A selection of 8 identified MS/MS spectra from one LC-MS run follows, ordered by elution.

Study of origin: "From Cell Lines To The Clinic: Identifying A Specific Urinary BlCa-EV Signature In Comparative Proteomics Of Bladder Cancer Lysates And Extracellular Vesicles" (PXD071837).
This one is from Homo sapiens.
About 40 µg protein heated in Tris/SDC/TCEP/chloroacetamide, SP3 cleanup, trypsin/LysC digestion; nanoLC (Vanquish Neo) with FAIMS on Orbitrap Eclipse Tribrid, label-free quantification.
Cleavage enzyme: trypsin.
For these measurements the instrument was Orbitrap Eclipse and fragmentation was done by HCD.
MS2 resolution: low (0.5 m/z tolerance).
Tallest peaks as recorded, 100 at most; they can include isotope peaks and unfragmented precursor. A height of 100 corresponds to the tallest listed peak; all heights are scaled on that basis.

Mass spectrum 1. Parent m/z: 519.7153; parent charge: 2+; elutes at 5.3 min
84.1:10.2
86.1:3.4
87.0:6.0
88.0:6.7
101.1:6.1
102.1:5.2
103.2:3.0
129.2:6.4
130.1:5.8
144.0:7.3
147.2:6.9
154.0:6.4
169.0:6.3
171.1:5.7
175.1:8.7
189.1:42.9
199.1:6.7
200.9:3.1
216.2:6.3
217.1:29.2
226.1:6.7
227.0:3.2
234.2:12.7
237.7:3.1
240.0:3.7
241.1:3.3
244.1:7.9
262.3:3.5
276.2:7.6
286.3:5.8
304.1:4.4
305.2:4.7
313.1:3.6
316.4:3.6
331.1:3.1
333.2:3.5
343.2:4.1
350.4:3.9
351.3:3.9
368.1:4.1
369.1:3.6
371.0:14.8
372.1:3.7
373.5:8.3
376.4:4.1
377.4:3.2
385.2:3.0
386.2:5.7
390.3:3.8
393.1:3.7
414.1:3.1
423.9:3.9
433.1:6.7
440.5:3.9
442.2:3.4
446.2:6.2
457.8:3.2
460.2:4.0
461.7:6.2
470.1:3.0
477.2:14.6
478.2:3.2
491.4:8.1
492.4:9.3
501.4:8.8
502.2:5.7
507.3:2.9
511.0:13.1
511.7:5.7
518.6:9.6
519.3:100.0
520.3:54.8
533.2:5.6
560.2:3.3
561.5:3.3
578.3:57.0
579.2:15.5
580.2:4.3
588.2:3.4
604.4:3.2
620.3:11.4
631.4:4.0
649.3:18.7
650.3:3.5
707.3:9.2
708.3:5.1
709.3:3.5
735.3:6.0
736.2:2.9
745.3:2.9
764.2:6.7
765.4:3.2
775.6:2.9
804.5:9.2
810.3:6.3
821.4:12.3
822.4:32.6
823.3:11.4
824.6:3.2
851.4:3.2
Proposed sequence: SESDSSPDSK
Estimated confidence: almost certain
Precursor mass error: +1.1 ppm; Intensity explained: 25%; Protein match: Serine/arginine repetitive matrix protein 2 (SRRM2, Q9UQ35); Precursor neutral mass: 1037.416 Da
Peak identities: 147.2 [y1]; 234.2 [y2]; 446.2 [y4]; 533.2 [y5]; 620.3 [y6]; 735.3 [y7]; 822.4 [y8]; 217.1 [b2]; 304.1 [b3]; 129.2 [y1-H2O]; 216.2 [y2-H2O]; 331.1 [y3-H2O]; 199.1 [b2-H2O]; 189.1 [a2]; 276.2 [a3]; 511.0 [parent-H2O++]; 736.2 [y7 iso1]; 823.3 [y8 iso1]

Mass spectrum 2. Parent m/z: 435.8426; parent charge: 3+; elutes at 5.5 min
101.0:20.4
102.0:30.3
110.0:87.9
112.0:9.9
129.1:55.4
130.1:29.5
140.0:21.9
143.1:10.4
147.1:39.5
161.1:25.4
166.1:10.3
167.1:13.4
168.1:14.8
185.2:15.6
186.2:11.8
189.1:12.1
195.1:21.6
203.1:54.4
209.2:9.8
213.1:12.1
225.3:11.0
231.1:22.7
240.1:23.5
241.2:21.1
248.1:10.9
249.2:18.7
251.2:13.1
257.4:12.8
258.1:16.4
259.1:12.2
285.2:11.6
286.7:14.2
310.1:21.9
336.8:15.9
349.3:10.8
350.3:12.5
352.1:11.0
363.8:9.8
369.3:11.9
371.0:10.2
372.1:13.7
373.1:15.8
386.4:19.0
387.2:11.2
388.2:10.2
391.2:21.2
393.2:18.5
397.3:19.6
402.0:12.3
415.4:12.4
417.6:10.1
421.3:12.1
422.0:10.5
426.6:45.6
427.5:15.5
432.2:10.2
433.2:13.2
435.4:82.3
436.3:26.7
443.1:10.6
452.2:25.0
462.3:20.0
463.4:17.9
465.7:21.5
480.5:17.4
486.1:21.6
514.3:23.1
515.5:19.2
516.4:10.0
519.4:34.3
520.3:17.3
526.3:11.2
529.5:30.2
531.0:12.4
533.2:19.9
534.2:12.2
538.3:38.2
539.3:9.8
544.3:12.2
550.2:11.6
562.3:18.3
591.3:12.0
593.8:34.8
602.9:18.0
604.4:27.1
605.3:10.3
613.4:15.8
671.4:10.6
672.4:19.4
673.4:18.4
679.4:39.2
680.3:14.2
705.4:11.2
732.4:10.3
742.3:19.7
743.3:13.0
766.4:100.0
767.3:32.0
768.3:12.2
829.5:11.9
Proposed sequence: TEDGHSC(cam)GASRE
Estimated confidence: almost certain
Precursor mass error: +0.6 ppm; Intensity explained: 25%; Protein match: Putative ribosome-binding factor A, mitochondrial (RBFA, Q8N0V3); Precursor neutral mass: 1304.506 Da
Peak identities: 391.2 [y3]; 462.3 [y4]; 519.4 [y5]; 679.4 [y6]; 766.4 [y7]; 452.2 [y8++]; 538.3 [y10++]; 602.9 [y11++]; 231.1 [b2]; 203.1 [a2]; 110.0 [H immonium]; 680.3 [y6 iso1]; 767.3 [y7 iso1]

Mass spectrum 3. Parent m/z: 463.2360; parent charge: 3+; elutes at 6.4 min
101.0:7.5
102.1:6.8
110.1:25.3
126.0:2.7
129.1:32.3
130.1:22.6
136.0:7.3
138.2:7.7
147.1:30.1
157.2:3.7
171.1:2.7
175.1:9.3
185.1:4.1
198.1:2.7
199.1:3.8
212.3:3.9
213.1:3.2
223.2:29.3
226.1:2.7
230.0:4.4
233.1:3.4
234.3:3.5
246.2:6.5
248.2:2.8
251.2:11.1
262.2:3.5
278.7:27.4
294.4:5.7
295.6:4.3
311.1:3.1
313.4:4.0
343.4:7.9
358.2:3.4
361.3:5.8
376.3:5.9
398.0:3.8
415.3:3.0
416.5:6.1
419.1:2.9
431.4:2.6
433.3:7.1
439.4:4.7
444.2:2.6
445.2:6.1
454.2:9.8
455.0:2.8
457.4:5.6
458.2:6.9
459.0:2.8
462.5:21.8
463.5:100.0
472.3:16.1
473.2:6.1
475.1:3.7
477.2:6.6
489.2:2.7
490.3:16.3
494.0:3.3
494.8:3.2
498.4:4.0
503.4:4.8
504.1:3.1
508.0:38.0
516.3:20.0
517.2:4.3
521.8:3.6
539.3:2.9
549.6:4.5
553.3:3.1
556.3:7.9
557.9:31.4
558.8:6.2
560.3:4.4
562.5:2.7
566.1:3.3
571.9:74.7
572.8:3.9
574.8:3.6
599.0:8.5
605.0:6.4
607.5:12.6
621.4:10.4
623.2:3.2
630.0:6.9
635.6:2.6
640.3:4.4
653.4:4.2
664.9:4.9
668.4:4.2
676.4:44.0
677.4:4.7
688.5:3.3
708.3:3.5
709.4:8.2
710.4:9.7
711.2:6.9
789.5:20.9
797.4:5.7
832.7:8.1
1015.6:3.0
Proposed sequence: RRQDEEEAQVK
Estimated confidence: almost certain
Precursor mass error: +0.7 ppm; Intensity explained: 30%; Protein match: mRNA export factor GLE1 (GLE1, Q53GS7); Precursor neutral mass: 1386.686 Da
Peak identities: 147.1 [y1]; 246.2 [y2]; 445.2 [y4]; 223.2 [y4++]; 556.3 [b4]; 278.7 [b4++]; 472.3 [b7++]; 508.0 [b8++]; 571.9 [b9++]; 621.4 [b10++]; 607.5 [y10-H2O++]; 539.3 [b4-NH3]; 129.1 [a1 or y1-H2O]

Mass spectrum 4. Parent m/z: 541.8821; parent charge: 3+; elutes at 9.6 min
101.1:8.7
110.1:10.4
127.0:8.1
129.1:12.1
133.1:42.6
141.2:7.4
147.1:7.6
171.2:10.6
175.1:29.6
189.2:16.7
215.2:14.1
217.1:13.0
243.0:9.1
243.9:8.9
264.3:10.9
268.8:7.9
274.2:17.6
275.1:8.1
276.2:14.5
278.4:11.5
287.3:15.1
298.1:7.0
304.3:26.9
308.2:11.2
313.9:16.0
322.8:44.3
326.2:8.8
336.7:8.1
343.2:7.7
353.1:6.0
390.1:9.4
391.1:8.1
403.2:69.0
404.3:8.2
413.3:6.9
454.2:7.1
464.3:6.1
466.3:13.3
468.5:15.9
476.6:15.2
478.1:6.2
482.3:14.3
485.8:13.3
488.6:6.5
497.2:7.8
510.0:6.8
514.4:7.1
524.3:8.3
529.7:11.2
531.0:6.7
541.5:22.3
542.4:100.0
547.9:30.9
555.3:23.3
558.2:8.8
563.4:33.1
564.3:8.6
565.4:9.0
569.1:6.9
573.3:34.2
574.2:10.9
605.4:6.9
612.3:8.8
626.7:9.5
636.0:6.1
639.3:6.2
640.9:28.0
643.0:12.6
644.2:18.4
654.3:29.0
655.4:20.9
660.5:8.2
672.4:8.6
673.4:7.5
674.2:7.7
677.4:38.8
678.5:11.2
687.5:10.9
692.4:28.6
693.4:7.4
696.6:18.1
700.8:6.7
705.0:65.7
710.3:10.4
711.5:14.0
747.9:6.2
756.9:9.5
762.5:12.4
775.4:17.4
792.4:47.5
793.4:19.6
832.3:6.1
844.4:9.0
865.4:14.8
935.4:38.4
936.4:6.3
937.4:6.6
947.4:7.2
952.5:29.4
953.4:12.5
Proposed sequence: TSHC(cam)SVC(cam)DNC(cam)VER
Estimated confidence: almost certain
Precursor mass error: +0.6 ppm; Intensity explained: 32%; Protein match: Palmitoyltransferase ZDHHC18 (ZDHHC18, Q9NUE0); Precursor neutral mass: 1622.624 Da
Peak identities: 175.1 [y1]; 304.3 [y2]; 403.2 [y3]; 563.4 [y4]; 677.4 [y5]; 792.4 [y6]; 952.5 [y7]; 189.2 [b2]; 326.2 [b3]; 573.3 [b5]; 672.4 [b6]; 336.7 [b6++]; 832.3 [b7]; 947.4 [b8]; 171.2 [b2-H2O]; 308.2 [b3-H2O]; 555.3 [b5-H2O]; 287.3 [b5++ or y2-NH3]; 110.1 [H immonium]; 404.3 [y3 iso1]; 564.3 [y4 iso1]; 574.2 [b5 iso1]; 678.5 [y5 iso1]; 793.4 [y6 iso1]; 953.4 [y7 iso1]

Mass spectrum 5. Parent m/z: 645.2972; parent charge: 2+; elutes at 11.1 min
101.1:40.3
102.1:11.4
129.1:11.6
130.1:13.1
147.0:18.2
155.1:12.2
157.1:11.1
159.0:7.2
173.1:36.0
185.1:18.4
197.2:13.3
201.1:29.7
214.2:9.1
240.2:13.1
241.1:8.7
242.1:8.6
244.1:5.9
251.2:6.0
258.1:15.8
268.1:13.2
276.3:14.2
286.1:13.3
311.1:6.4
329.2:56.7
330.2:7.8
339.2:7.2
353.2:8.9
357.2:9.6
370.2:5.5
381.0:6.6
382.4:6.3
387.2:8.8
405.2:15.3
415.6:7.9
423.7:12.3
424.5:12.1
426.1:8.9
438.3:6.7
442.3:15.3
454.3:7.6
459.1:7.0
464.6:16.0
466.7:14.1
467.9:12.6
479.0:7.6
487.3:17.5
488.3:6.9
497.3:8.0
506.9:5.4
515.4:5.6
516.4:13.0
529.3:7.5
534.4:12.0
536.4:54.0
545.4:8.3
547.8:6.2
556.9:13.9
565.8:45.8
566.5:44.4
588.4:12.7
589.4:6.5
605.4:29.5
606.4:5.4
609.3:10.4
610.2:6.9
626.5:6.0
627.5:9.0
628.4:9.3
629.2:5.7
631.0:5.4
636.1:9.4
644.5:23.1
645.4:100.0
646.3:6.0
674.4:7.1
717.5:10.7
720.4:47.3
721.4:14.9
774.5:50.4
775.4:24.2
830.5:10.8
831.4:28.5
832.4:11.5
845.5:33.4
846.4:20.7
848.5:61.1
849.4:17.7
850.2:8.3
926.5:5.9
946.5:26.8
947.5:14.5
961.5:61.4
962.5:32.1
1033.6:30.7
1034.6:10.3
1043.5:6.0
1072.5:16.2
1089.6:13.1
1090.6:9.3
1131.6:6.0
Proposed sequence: AEQLQDAEEEK
Estimated confidence: almost certain
Precursor mass error: +1.2 ppm; Intensity explained: 33%; Protein match: Thioredoxin-related transmembrane protein 4 (TMX4, Q9H1E5); Precursor neutral mass: 1288.580 Da
Peak identities: 147.0 [y1]; 276.3 [y2]; 405.2 [y3]; 534.4 [y4]; 605.4 [y5]; 720.4 [y6]; 848.5 [y7]; 961.5 [y8]; 1089.6 [y9]; 545.4 [y9++]; 201.1 [b2]; 329.2 [b3]; 442.3 [b4]; 130.1 [y1-NH3]; 830.5 [y7-H2O]; 1072.5 [y9-NH3]; 311.1 [b3-H2O]; 173.1 [a2]; 606.4 [y5 iso1]; 721.4 [y6 iso1]; 849.4 [y7 iso1]; 962.5 [y8 iso1]; 1090.6 [y9 iso1]

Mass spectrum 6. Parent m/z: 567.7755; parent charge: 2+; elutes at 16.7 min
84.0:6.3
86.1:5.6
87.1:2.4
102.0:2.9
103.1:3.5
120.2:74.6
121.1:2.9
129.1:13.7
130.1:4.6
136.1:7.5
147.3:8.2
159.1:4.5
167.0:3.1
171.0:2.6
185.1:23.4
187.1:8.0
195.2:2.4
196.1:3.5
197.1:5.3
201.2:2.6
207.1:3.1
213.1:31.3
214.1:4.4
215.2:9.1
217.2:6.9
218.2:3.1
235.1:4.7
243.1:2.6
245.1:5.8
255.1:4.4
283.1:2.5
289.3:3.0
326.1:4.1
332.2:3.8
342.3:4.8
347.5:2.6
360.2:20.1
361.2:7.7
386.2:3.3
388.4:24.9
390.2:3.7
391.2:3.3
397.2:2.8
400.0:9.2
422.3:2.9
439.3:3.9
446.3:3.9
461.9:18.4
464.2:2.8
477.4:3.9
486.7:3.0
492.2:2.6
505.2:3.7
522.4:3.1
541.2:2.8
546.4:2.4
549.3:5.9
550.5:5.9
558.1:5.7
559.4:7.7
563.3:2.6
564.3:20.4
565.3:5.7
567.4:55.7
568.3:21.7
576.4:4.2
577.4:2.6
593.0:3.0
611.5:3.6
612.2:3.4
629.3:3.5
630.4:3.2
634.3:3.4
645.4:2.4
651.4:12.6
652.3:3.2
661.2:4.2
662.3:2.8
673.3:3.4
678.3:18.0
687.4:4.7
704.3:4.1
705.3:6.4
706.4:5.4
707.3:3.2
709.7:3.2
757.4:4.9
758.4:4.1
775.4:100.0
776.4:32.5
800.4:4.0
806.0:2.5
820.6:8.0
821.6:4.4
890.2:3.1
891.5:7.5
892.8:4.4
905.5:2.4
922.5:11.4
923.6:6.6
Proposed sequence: DPFPNSSTAAK
Estimated confidence: almost certain
Precursor mass error: +1.0 ppm; Intensity explained: 53%; Protein match: Disintegrin and metalloproteinase domain-containing protein 17 (ADAM17, P78536); Precursor neutral mass: 1133.536 Da
Peak identities: 147.3 [y1]; 218.2 [y2]; 289.3 [y3]; 390.2 [y4]; 477.4 [y5]; 564.3 [y6]; 678.3 [y7]; 775.4 [y8]; 388.4 [y8++]; 922.5 [y9]; 461.9 [y9++]; 213.1 [b2]; 360.2 [b3]; 129.1 [y1-H2O]; 201.2 [y2-NH3]; 757.4 [y8-H2O]; 905.5 [y9-NH3]; 195.2 [b2-H2O]; 439.3 [b4-H2O]; 185.1 [a2]; 332.2 [a3]; 120.2 [F immonium]; 565.3 [y6 iso1]; 776.4 [y8 iso1]; 923.6 [y9 iso1]

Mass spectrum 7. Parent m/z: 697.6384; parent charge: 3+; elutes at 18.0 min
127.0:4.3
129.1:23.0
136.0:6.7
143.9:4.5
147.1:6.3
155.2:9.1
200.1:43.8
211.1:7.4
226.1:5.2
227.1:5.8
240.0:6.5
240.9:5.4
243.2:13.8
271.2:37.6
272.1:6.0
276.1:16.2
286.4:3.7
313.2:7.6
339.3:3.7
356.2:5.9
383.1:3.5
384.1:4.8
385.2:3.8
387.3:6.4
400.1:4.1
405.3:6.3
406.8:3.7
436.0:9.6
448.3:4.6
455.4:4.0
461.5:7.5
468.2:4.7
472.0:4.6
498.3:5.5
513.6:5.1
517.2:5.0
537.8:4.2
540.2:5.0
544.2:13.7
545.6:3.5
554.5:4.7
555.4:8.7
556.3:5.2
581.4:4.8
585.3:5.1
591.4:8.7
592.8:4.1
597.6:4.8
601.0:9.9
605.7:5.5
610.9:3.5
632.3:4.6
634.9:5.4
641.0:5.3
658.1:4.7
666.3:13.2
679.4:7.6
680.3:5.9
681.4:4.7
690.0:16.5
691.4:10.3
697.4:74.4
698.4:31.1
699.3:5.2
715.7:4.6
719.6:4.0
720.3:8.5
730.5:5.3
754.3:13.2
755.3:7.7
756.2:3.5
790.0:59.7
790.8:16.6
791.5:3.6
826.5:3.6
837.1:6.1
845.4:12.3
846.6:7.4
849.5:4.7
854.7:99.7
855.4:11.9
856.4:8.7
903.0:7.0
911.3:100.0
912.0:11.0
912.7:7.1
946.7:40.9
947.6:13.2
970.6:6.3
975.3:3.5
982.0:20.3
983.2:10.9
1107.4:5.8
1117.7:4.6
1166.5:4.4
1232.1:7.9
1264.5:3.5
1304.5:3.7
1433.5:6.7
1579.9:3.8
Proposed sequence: GAAAIEAEDREEEEGEEEK
Estimated confidence: almost certain
Precursor mass error: +0.5 ppm; Intensity explained: 50%; Protein match: Piezo-type mechanosensitive ion channel component 1 (PIEZO1, Q92508); Precursor neutral mass: 2089.893 Da
Peak identities: 147.1 [y1]; 276.1 [y2]; 405.3 [y3]; 591.4 [y5]; 720.3 [y6]; 849.5 [y7]; 1107.4 [y9]; 554.5 [y9++]; 632.3 [y10++]; 690.0 [y11++]; 754.3 [y12++]; 790.0 [y13++]; 854.7 [y14++]; 911.3 [y15++]; 946.7 [y16++]; 982.0 [y17++]; 129.1 [b2]; 200.1 [b3]; 271.2 [b4]; 384.1 [b5]; 387.3 [y3-H2O]; 517.2 [y4-NH3]; 845.4 [y14-H2O++]; 243.2 [a4]

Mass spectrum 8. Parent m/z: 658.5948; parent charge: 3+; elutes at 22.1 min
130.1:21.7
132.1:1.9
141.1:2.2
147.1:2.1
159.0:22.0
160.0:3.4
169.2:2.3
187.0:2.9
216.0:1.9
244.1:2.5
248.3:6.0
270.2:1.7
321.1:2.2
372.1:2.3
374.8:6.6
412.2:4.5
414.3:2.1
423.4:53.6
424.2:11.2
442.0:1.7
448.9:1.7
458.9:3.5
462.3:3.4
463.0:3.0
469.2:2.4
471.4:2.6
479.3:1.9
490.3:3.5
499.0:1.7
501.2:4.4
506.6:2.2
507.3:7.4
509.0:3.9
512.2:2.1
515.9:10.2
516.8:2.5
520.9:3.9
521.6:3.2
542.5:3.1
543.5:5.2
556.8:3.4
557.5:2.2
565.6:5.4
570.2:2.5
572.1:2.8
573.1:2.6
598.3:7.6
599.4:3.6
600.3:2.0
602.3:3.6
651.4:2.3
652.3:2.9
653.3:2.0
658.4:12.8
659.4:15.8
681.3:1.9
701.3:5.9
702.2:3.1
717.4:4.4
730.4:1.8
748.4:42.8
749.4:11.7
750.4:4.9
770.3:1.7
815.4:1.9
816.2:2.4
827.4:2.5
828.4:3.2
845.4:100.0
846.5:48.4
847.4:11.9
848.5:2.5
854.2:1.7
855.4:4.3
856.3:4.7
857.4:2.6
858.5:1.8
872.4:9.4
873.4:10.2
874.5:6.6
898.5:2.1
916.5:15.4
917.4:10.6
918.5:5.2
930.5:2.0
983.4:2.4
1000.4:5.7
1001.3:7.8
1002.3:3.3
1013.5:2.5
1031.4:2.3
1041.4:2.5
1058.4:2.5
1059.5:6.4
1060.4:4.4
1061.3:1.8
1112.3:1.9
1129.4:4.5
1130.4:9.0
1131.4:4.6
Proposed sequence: NC(cam)HC(cam)ENGWAPPNC(cam)ETK
Estimated confidence: almost certain
Precursor mass error: +0.6 ppm; Intensity explained: 55%; Protein match: Disintegrin and metalloproteinase domain-containing protein 9 (ADAM9, Q13443); Precursor neutral mass: 1972.763 Da
Peak identities: 147.1 [y1]; 248.3 [y2]; 651.4 [y5]; 748.4 [y6]; 845.4 [y7]; 423.4 [y7++]; 916.5 [y8]; 458.9 [y8++]; 412.2 [b3]; 572.1 [b4]; 701.3 [b5]; 872.4 [b7]; 1058.4 [b8]; 1129.4 [b9]; 130.1 [y1-NH3]; 827.4 [y7-H2O]; 828.4 [y7-NH3]; 159.0 [W immonium]; 702.2 [b5 iso1]; 749.4 [y6 iso1]; 846.5 [y7 iso1]; 917.4 [y8 iso1]